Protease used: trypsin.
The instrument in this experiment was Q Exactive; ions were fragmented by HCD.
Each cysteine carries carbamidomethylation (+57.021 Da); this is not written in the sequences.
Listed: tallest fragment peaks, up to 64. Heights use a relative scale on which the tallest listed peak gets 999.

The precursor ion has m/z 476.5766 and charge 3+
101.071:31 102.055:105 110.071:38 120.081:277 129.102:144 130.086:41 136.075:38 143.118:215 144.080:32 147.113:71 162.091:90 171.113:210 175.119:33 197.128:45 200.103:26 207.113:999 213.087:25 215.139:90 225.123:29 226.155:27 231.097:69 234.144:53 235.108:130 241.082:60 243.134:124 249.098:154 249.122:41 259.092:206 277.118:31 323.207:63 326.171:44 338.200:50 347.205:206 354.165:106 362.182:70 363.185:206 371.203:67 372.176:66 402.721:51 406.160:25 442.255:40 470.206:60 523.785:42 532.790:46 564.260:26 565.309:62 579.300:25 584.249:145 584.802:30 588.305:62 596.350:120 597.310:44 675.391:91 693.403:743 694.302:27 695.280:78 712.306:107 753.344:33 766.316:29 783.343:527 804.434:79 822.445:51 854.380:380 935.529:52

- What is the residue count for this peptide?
  Length: 12 residues.

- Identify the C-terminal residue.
  Lysine, K.

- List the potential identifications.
  SFEELEPPKHSK (confidence 99%)

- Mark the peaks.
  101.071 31 ?
102.055 105 E immonium
110.071 38 H immonium
120.081 277 F immonium
129.102 144 y1-18
130.086 41 y1-17
136.075 38 ?
143.118 215 ?
144.080 32 ?
147.113 71 y1
162.091 90 ?
171.113 210 ?
175.119 33 ?
197.128 45 ?
200.103 26 ?
207.113 999 a2
213.087 25 ?
215.139 90 internal EL-28
225.123 29 internal EL-18
226.155 27 internal PK
231.097 69 internal EE-28
234.144 53 y2
235.108 130 b2
241.082 60 internal EE-18
243.134 124 internal EL
249.098 154 ?
249.122 41 internal FE-28
259.092 206 internal EE
277.118 31 internal FE
323.207 63 internal PPK
326.171 44 ?
338.200 50 y6-18(2+)
347.205 206 y6(2+)
354.165 106 internal EEL-18
362.182 70 ?
363.185 206 ?
371.203 67 y3
372.176 66 internal EEL
402.721 51 y7-18(2+)
406.160 25 internal FEE
442.255 40 ?
470.206 60 ?
523.785 42 y9-18(2+)
532.790 46 y9(2+)
564.260 26 ?
565.309 62 ?
579.300 25 ?
584.249 145 ?
584.802 30 ?
588.305 62 y10-18(2+)
596.350 120 y5
597.310 44 y10(2+)
675.391 91 y6-18
693.403 743 y6
694.302 27 ?
695.280 78 ?
712.306 107 ?
753.344 33 ?
766.316 29 ?
783.343 527 ?
804.434 79 y7-18
822.445 51 y7
854.380 380 ?
935.529 52 y8

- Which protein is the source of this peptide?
  Phosphorylase b kinase regulatory subunit beta (PHKB, Q93100), residues 684 to 695.

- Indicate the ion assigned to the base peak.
  The ion at m/z 207.113 is a2, corresponding to the first 2 residues (SF), charge 1+, minus CO.

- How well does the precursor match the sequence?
  That is an error of -0.9 ppm, since the calculated m/z is 476.5770.

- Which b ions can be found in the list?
  b2.